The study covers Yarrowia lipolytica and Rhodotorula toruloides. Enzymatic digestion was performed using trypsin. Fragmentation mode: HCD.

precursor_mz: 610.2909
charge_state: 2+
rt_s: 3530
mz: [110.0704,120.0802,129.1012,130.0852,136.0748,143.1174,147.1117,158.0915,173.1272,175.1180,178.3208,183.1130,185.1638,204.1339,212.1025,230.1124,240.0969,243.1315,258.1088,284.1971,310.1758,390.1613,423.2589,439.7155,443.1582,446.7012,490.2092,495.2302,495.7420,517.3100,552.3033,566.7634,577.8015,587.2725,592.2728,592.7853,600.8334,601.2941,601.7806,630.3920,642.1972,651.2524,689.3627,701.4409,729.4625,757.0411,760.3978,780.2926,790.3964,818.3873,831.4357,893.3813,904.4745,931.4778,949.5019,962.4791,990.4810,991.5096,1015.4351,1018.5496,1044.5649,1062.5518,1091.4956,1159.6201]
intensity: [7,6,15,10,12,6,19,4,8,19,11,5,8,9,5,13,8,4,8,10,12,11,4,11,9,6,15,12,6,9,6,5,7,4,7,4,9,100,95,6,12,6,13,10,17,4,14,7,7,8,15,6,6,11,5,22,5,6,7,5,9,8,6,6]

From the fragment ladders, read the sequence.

Precursor: m/z 610.2909; charge: 2+; neutral mass: 1218.567 Da.

The y series goes from the C-terminus, and its starting value is water plus a proton (19.018):
y1 147.1117: +128.0939 = K
y2 310.1758: +163.0641 = Y
y3 423.2589: +113.0831 = L/I
y4 552.3033: +129.0444 = E
y5 689.3627: +137.0594 = H
y6 760.3978: +71.0351 = A
y7 831.4357: +71.0379 = A
y8 962.4791: +131.0434 = M
Whole peptide (MH+) minus the last y ion: 257.10 = tentatively E + Q, order unknown

That gives [257.10 Da]MAAHELYK; these steps do not settle the rest. I and L are not distinguished.

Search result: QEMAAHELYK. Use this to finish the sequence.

257.10 Da is QE, whose residues add up to 257.101.
Whole peptide: calculated 1218.570 Da, measured 1218.567.

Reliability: 99%
Peak labels: 601.2941: precursor-H2O^2 | 601.7806: precursor-NH3^2 | 962.4791: y8 | 147.1117: y1 | 129.1012: y1-H2O | 831.4357: y7 | 760.3978: y6 | 230.1124: a2 | 689.3627: y5 | 136.0748: Y immonium | 310.1758: y2 | 390.1613: b7-H2O^2 | 130.0852: y1-NH3 | 443.1582: b4-NH3 | 240.0969: b2-H2O | 258.1088: b2 | 110.0704: H immonium | 780.2926: b7-NH3 | 651.2524: b6-NH3 | 893.3813: b8-NH3 | 446.7012: b8-H2O^2 | 552.3033: y4 | 423.2589: y3 | 243.1315: int EL